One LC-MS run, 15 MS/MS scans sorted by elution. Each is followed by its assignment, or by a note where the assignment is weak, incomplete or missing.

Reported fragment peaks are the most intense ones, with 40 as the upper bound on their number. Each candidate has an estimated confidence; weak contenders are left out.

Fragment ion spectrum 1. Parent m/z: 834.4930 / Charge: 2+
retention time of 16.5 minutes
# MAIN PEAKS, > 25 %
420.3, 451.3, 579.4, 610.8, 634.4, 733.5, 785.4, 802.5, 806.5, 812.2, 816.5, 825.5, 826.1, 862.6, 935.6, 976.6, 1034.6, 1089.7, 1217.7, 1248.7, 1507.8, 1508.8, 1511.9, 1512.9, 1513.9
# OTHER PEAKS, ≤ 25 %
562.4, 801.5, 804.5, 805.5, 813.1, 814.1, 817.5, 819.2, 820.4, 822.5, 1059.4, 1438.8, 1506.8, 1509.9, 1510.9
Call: [TMTpro]-DTIVENIQK[TMTpro] - confident, 99%
Precursor error: -2.2 ppm
Fragment assignments:
* 451.3 = y1
* 579.4 = y2
* 806.5 = y4
* 935.6 = y5
* 1034.6 = y6
* 1248.7 = y8
* 420.3 = b1
* 634.4 = b3
* 733.5 = b4
* 862.6 = b5
* 976.6 = b6
* 1089.7 = b7
* 1217.7 = b8
* 562.4 = y2-NH3
* 825.5 = precursor-H2O++

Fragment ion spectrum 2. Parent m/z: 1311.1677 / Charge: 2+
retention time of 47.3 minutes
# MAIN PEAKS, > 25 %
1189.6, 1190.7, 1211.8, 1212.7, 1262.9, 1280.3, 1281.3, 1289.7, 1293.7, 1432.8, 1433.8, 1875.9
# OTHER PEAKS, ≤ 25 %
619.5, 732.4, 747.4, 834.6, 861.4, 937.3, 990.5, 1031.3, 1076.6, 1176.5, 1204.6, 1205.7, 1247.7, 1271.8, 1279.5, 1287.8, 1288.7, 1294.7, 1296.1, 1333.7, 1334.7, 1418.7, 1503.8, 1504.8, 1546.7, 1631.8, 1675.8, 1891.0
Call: [TMTpro]-SQVQSLEQEVAQEEGTSQALR - confident, 99%
Precursor error: -2.2 ppm
Fragment assignments:
* 732.4 = y7
* 861.4 = y8
* 990.5 = y9
* 1189.6 = y11
* 1288.7 = y12
* 619.5 = b3
* 747.4 = b4
* 834.6 = b5
* 1076.6 = b7
* 1204.6 = b8
* 1333.7 = b9
* 1432.8 = b10
* 1503.8 = b11
* 1631.8 = b12
* 1190.7 = y11 13C
* 1205.7 = b8 13C
* 1504.8 = b11 13C

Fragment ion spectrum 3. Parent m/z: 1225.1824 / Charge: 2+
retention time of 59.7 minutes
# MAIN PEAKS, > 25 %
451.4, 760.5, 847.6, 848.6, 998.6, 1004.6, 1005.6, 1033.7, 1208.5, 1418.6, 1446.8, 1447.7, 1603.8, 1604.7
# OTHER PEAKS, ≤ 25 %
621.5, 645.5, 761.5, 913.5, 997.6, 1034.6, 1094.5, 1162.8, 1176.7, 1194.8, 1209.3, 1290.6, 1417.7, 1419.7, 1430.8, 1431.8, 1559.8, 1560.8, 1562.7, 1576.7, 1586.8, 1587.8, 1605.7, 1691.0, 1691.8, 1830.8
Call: [TMTpro]-TAVWEEGPGGELVIQQK[TMTpro] - tentative, 60% or [TMTpro]-DDLITGLYQLLEPRMIVR - doubtful, 10%
Fragment assignments (first sequence):
* 451.4 = y1
* 1417.7 = b11

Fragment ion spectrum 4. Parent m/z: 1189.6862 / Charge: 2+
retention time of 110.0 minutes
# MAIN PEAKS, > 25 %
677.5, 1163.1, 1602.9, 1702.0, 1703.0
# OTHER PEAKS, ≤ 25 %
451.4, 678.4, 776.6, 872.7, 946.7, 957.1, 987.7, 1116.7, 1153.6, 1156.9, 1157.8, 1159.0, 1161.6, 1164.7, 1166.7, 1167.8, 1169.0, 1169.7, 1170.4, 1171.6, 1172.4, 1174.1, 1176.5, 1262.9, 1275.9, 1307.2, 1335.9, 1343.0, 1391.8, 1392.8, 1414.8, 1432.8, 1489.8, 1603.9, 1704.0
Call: [TMTpro]-ILVELDETSQGLVPEK[TMTpro] - confident, 99%
Precursor error: -1.0 ppm
Fragment assignments:
* 451.4 = y1
* 677.5 = y3
* 776.6 = y4
* 946.7 = y6
* 1161.6 = y8
* 1262.9 = y9
* 1391.8 = y10
* 872.7 = b5
* 987.7 = b6
* 1116.7 = b7
* 1432.8 = b10
* 1489.8 = b11
* 1602.9 = b12
* 1702.0 = b13
* 1414.8 = b10-H2O
* 678.4 = y3 13C
* 1392.8 = y10 13C
* 1603.9 = b12 13C
* 1703.0 = b13 13C

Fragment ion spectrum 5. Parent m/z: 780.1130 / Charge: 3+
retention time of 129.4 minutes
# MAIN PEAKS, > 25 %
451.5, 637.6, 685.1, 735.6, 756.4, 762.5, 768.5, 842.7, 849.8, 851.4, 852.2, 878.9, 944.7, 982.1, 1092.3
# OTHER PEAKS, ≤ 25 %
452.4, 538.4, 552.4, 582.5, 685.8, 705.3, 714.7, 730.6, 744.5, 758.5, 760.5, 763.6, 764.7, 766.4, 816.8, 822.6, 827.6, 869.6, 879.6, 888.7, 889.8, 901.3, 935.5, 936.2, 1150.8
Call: [TMTpro]-VAEVLSSLLGGEGHFSK[TMTpro] - fairly confident, 90%
Precursor error: -0.8 ppm
Fragment assignments:
* 451.5 = y1
* 538.4 = y2
* 822.6 = y4
* 816.8 = b5
* 552.4 = b8++
* 637.6 = b10++
* 730.6 = b12++
* 827.6 = b14++
* 901.3 = b15++
* 944.7 = b16++
* 452.4 = y1 13C

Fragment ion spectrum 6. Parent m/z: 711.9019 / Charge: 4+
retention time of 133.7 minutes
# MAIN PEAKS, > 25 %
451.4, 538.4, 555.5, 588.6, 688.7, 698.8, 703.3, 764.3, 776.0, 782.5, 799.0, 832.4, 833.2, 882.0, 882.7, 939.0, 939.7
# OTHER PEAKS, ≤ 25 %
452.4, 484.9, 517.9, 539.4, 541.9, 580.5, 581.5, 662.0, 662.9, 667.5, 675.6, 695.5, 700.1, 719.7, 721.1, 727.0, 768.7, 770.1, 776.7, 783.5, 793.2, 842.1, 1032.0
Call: [TMTpro]-IK[TMTpro]DDLEDLIVNWDESK[TMTpro] - confident, 99%
Precursor error: +1.6 ppm
Fragment assignments:
* 451.4 = y1
* 538.4 = y2
* 667.5 = y3
* 782.5 = y4
* 484.9 = y5++
* 541.9 = y6++
* 662.0 = b6++
* 719.7 = b7++
* 776.0 = b8++
* 832.4 = b9++
* 882.0 = b10++
* 939.0 = b11++
* 452.4 = y1 13C
* 539.4 = y2 13C
* 783.5 = y4 13C

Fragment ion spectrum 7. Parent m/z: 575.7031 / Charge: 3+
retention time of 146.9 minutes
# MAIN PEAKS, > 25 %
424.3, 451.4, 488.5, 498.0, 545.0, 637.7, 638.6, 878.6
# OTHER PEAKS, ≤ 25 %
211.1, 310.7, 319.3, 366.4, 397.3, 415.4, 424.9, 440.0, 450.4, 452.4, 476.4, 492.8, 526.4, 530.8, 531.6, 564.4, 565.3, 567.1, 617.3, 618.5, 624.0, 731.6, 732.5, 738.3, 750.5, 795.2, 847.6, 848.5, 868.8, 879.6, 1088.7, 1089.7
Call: [TMTpro]-LSIIFPLWK[TMTpro] - confident, 99%
Precursor error: -0.7 ppm
Fragment assignments:
* 451.4 = y1
* 319.3 = y2++
* 750.5 = y3
* 847.6 = y4
* 424.3 = y4++
* 498.0 = y5++
* 618.5 = b3
* 731.6 = b4
* 366.4 = b4++
* 878.6 = b5
* 440.0 = b5++
* 488.5 = b6++
* 1088.7 = b7
* 545.0 = b7++
* 637.7 = b8++
* 452.4 = y1 13C
* 848.5 = y4 13C
* 879.6 = b5 13C
* 1089.7 = b7 13C

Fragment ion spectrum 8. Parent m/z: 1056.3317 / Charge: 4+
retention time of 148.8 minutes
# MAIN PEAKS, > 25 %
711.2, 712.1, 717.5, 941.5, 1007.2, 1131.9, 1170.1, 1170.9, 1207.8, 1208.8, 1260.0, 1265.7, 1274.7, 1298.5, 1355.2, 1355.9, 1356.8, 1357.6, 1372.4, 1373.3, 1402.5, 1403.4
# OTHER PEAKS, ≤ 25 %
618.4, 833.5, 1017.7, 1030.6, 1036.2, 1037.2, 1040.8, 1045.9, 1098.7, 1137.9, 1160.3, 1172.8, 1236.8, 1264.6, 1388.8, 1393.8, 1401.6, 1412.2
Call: [TMTpro]-VLSAEALK[TMTpro]PGMLLTGTVSSLEDHGYLVDIGVDGTR - tentative, 60%
Fragment assignments:
* 717.5 = y7
* 1207.8 = y11
* 1264.6 = y12
* 1401.6 = y13
* 711.2 = b8++
* 1045.9 = b15++
* 1402.5 = b22-H2O++

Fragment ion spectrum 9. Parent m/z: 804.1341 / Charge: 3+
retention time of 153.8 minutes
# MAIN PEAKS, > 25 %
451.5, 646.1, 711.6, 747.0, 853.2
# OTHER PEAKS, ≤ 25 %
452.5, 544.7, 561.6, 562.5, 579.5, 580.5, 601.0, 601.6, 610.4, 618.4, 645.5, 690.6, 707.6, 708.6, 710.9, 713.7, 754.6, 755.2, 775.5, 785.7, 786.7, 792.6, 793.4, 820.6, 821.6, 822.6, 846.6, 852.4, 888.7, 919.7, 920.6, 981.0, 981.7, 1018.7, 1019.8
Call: [TMTpro]-ALEDITASIAMAVIQQK[TMTpro] - confident, 99%
Precursor error: +0.3 ppm
Fragment assignments:
* 451.5 = y1
* 579.5 = y2
* 707.6 = y3
* 820.6 = y4
* 618.4 = b3
* 846.6 = b5
* 1018.7 = b7
* 645.5 = b10++
* 710.9 = b11++
* 981.0 = b16++
* 562.5 = y2-NH3
* 690.6 = y3-NH3
* 601.0 = b9-H2O++
* 452.5 = y1 13C
* 580.5 = y2 13C
* 708.6 = y3 13C
* 821.6 = y4 13C

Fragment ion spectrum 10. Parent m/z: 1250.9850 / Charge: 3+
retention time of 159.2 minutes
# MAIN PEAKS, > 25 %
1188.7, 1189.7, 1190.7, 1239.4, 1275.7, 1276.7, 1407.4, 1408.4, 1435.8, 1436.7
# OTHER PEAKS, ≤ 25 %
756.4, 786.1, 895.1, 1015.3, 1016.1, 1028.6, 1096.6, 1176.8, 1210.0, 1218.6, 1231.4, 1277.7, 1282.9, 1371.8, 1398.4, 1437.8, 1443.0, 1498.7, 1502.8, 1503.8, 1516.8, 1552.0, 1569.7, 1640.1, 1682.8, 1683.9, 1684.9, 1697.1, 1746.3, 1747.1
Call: [TMTpro]-SGSISYTELQQALSQMGYNLSPQFTQLLVSR - fairly confident, 90%
Precursor error: +1.9 ppm
Fragment assignments:
* 1188.7 = y10
* 1275.7 = y11
* 1502.8 = y13
* 1552.0 = y27++
* 1498.7 = b11
* 1569.7 = b12
* 1682.8 = b13
* 1015.3 = b16++
* 1371.8 = y12-NH3
* 1683.9 = b13 13C

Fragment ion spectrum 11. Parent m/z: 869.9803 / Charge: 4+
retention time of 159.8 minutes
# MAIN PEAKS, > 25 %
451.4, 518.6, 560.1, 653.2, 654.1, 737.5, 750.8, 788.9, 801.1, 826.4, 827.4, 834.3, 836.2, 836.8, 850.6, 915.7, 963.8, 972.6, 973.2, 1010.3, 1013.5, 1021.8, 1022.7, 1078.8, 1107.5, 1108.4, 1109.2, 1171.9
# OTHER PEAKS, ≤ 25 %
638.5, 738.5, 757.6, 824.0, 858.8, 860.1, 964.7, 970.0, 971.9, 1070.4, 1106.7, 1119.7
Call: [TMTpro]-YAVVLNATWLVNSAAHLFGYRPYDK[TMTpro] - fairly confident, 90%
Precursor error: +0.6 ppm
Fragment assignments:
* 451.4 = y1
* 826.4 = y4
* 836.2 = y11++
* 971.9 = y14++
* 1021.8 = y15++
* 638.5 = b3
* 737.5 = b4
* 850.6 = b5
* 1119.7 = b8-NH3

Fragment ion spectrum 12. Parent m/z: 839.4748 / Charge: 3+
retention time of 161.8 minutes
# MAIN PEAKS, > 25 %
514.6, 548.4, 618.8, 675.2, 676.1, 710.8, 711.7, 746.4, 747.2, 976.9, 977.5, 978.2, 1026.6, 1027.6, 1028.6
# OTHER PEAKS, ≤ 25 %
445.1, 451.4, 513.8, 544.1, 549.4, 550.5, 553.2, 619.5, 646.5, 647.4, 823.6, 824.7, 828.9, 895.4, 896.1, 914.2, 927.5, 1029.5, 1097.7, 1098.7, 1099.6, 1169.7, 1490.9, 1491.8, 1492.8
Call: [TMTpro]-FLPLITDMLAAPPSVGVDISR - tentative, 60%
Fragment assignments:
* 646.5 = y6
* 1026.6 = y10
* 513.8 = y10++
* 1097.7 = y11
* 976.9 = y19++
* 553.2 = b7++
* 710.8 = b10++
* 1490.9 = b11
* 746.4 = b11++

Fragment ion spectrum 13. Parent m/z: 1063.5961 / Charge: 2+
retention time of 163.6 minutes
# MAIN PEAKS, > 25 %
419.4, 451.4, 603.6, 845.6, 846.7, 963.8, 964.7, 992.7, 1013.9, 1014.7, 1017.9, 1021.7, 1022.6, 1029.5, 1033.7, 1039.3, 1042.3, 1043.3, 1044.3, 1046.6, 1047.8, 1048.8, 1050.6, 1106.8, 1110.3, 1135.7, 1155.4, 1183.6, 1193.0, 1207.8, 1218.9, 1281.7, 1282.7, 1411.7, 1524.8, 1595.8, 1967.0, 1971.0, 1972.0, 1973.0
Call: [TMTpro]-NIAIEFLTLENEIFR - fairly confident, 90%
Precursor error: +1.5 ppm
Fragment assignments:
* 1021.7 = y8
* 1281.7 = y10
* 419.4 = b1
* 603.6 = b3
* 845.6 = b5
* 992.7 = b6

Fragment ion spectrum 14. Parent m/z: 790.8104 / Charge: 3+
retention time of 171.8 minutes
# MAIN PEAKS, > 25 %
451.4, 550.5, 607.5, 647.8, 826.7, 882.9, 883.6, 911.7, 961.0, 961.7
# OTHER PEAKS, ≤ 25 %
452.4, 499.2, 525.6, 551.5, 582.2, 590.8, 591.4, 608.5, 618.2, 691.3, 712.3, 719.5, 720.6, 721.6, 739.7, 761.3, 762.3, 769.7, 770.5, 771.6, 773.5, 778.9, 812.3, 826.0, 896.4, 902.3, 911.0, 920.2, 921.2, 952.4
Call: [TMTpro]-TFLQTATLIEDILGVK[TMTpro] - fairly confident, 90%
Precursor error: +1.1 ppm
Fragment assignments:
* 451.4 = y1
* 550.5 = y2
* 607.5 = y3
* 720.6 = y4
* 647.8 = b9++
* 712.3 = b10++
* 769.7 = b11++
* 826.0 = b12++
* 882.9 = b13++
* 911.0 = b14++
* 961.0 = b15++
* 582.2 = b8-H2O++
* 452.4 = y1 13C
* 551.5 = y2 13C
* 608.5 = y3 13C
* 721.6 = y4 13C

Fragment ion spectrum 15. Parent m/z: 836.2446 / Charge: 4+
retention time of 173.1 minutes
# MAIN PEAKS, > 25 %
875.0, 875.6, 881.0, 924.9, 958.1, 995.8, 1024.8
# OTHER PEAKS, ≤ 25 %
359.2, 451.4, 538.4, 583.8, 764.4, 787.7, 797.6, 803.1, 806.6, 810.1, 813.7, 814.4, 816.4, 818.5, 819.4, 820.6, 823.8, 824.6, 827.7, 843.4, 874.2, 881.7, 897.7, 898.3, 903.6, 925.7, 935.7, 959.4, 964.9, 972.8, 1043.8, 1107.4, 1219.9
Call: [TMTpro]-AIQFYLEFK[TMTpro]PLLLNDLLMVLSPR - tentative, 60%
Fragment assignments:
* 359.2 = y3
* 1043.8 = y9
* 797.6 = y14++
* 764.4 = b4
* 875.0 = b9++

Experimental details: The biological material was derived from Homo sapiens. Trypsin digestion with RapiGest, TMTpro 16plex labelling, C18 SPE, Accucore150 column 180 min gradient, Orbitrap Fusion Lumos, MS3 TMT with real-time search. Conditions of this sample: strain: HEK293T; material: cultured cells; extract: AHA-labelled newly synthesized proteins, streptavidin enrichment. Protease used: trypsin. Fragmentation was carried out by CID, with Orbitrap Fusion Lumos as the instrument. Expect fragment mass errors of up to 0.5 m/z.